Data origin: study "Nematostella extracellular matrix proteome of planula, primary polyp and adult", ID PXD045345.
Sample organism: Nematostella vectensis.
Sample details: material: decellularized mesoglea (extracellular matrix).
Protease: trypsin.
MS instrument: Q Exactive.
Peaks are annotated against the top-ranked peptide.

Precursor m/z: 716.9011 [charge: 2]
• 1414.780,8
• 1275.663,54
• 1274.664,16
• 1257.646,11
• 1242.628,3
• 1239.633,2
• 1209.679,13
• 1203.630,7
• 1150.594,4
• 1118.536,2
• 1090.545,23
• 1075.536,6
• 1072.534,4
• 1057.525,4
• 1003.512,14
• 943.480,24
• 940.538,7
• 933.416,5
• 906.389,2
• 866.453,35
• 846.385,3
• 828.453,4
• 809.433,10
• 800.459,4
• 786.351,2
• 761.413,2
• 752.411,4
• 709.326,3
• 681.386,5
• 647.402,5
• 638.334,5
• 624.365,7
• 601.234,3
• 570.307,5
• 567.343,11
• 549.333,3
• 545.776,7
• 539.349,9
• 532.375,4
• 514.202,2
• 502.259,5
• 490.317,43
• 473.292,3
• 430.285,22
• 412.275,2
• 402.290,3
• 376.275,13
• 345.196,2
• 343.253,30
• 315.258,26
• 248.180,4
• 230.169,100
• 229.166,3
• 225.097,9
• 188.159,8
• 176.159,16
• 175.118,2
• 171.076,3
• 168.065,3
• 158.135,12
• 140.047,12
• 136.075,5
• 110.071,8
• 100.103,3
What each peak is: y1+ +K(tmt) at 376.275, y2+ +N at 490.317, y4+ +FD at 752.411, y5+ +G at 809.433, y6+ +G at 866.453, y7+ +H at 1003.512, y7++ at 502.259, y8+ +S at 1090.545, y8++ at 545.776, b1+ +(tmt)-I at 343.253, b2+ +S at 430.285, b3+ +H at 567.343, b4+ +G at 624.365, b5+ +G at 681.386, b6+ +F at 828.453, b7+ +D at 943.480, b8+ +N at 1057.525, y2-NH3+ at 473.292, y8-H2O+ at 1072.534, b2-H2O+ at 412.275, b3-H2O+ at 549.333, a1+ at 315.258, a2+ at 402.290, a3+ at 539.349, a6+ at 800.459, internal-SH at 225.097, imm. H at 110.071, whole tag at 230.169
Leading candidate: (tmt)-ISHGGFDNK(tmt), 99%
PTMs: a TMT 6/10/11-plex tag on the N-terminus and a TMT 6/10/11-plex tag on K9 | Precursor mass error: +0.0 ppm | Share of listed intensity explained: 64% | Cleavages seen: 8 of 8 | Protein match: Ubiquitin-like modifier-activating enzyme 5 (NEMVEDRAFT_v1g189522, A7SGA5) | Precursor neutral mass: 1431.788 Da | Stretches of unproven order: none